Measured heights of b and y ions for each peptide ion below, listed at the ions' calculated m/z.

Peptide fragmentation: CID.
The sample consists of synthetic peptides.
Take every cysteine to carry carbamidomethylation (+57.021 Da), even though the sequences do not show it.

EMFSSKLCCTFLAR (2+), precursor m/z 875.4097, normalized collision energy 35
261.090	2	b2
359.240	11	y3
408.159	3	b3
464.212	2	y7^2
492.220	1	b8^2
495.191	3	b4
506.309	11	y4
572.235	3	b9^2
582.223	4	b5
584.802	7	y9^2
607.356	11	y5
628.318	10	y10^2
671.834	35	y11^2
696.293	3	b11^2
710.318	15	b6
745.368	35	y12^2
767.387	28	y6
788.354	7	b13^2
810.888	51	y13^2
823.402	22	b7
927.418	91	y7
983.432	8	b8
1040.502	100	y8
1143.463	3	b9
1168.597	29	y9
1244.511	5	b10
1255.629	22	y10
1342.661	13	y11
1391.579	1	b11
1489.729	7	y12
1504.663	3	b12
1575.700	13	b13
1620.770	1	y13

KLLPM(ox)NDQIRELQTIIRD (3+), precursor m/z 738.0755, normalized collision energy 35
242.186	1	b2
290.146	1	y2
300.183	1	b5^2
309.184	1	y5^2
355.270	6	b3
357.204	1	b6^2
373.214	1	y6^2
403.230	1	y3
452.323	1	b4
494.277	1	y8^2
516.314	1	y4
535.289	2	b9^2
572.328	2	y9^2
599.359	1	b5
613.340	2	b10^2
617.362	3	y5
628.870	1	y10^2
677.861	3	b11^2
692.899	19	y11^2
713.401	1	b6
745.420	1	y6
750.412	2	y12^2
798.432	1	b13^2
807.434	4	y13^2
828.428	4	b7
848.956	2	b14^2
858.504	2	y7
880.952	2	y14^2
905.498	2	b15^2
929.478	100	y15^2
956.487	1	b8
962.040	1	b16^2
986.020	31	y16^2
1042.562	26	y17^2
1069.571	1	b9
1143.648	1	y9
1225.672	1	b10
1384.791	1	y11
1467.799	1	b12

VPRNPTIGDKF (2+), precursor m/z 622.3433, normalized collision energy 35
197.128	1	b2
282.666	1	b5^2
294.181	26	y2
333.190	2	b6^2
340.684	1	y6^2
353.230	7	b3
389.211	1	y7^2
389.732	2	b7^2
409.208	5	y3
418.243	1	b8^2
466.230	33	y4
467.272	29	b4
475.756	28	b9^2
524.283	11	y9^2
539.804	63	b10^2
564.325	10	b5
572.809	41	y10^2
579.314	12	y5
665.373	20	b6
680.361	3	y6
777.414	10	y7
778.457	89	b7
835.478	24	b8
891.457	5	y8
950.505	100	b9
1047.558	2	y9
1078.600	4	b10
1144.611	1	y10

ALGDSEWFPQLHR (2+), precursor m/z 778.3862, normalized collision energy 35
242.150	1	b3
312.178	7	y2
357.177	3	b4
399.224	1	y6^2
425.262	5	y3
444.209	1	b5
492.264	2	y7^2
553.320	3	y4
573.251	4	b6
600.301	21	y9^2
650.373	100	y5
657.815	2	y10^2
686.326	24	y11^2
691.330	1	b12^2
742.868	4	y12^2
759.331	13	b7
797.442	45	y6
906.399	23	b8
983.521	30	y7
1003.452	1	b9
1112.564	7	y8
1131.510	2	b10
1199.596	7	y9
1244.595	6	b11
1314.623	1	y10
1371.644	2	y11
1381.654	9	b12

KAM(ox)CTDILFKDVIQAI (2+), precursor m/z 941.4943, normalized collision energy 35
331.198	3	y3
347.175	2	b3
444.282	5	y4
467.274	1	y8^2
475.228	1	b8^2
507.205	1	b4
523.816	3	y9^2
543.350	3	y5
580.358	2	y10^2
608.253	5	b5
612.809	2	b10^2
658.377	2	y6
670.323	11	b11^2
688.395	5	y12^2
719.857	18	b12^2
723.280	29	b6
768.411	3	y13^2
776.399	35	b13^2
786.472	22	y7
836.364	34	b7
840.428	61	b14^2
875.947	100	b15^2
877.447	8	y15^2
933.540	12	y8
949.448	35	b8
1046.625	16	y9
1096.517	53	b9
1159.708	21	y10
1224.612	18	b10
1274.735	6	y11
1339.638	13	b11
1375.783	5	y12
1438.707	18	b12
1535.814	2	y13
1551.791	32	b13
1679.849	1	b14
1682.849	1	y14
1753.886	1	y15

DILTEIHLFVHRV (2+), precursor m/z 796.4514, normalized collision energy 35
229.118	2	b2
274.187	6	y2
342.202	6	b3
411.246	27	y3
443.250	5	b4
454.267	6	y7^2
468.263	1	b8^2
510.315	33	y4
572.293	10	b5
575.330	5	y9^2
591.332	1	b10^2
625.854	21	y10^2
657.383	74	y5
659.861	4	b11^2
682.396	39	y11^2
685.377	10	b6
737.912	84	b12^2
738.938	40	y12^2
770.467	52	y6
822.436	24	b7
907.526	100	y7
935.520	35	b8
1020.610	39	y8
1082.588	22	b9
1149.653	18	y9
1181.656	21	b10
1250.700	19	y10
1318.715	9	b11
1363.784	4	y11
1474.817	1	b12